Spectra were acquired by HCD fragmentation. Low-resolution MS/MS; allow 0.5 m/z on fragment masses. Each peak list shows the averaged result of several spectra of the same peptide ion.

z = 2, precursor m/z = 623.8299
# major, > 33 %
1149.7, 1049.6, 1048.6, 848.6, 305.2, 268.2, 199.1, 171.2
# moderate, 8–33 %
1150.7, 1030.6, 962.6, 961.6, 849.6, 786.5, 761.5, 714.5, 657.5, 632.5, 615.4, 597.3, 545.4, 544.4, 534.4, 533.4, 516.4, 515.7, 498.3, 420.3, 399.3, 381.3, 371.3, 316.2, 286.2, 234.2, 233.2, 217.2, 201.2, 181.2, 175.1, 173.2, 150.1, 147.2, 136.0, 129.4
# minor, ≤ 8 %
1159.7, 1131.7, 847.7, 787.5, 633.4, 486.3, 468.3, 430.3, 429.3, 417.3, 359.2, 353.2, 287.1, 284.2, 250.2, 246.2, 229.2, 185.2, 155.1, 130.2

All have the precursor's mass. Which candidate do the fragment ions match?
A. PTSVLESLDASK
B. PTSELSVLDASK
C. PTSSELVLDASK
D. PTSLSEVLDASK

Choose D, PTSLSEVLDASK.

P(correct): 99%
Identified fragments: {"y1": 147.2, "a2": 171.2, "b2-H2O": 181.2, "b2": 199.1, "y2-NH3": 217.2, "y2": 234.2, "b3-H2O": 268.2, "b3": 286.2, "y3": 305.2, "a4": 371.3, "b4-H2O": 381.3, "b4": 399.3, "y4": 420.3, "b5-H2O": 468.3, "b5": 486.3, "y5-NH3": 516.4, "y5": 533.4, "y5 isotope": 534.4, "b6-H2O": 597.3, "y6": 632.5, "y6 isotope": 633.4, "b7": 714.5, "y7": 761.5, "y8": 848.6, "y8 isotope": 849.6, "y9": 961.6, "y9 isotope": 962.6, "y10-H2O": 1030.6, "y10": 1048.6, "y10 isotope": 1049.6, "y11-H2O": 1131.7, "y11": 1149.7, "y11 isotope": 1150.7}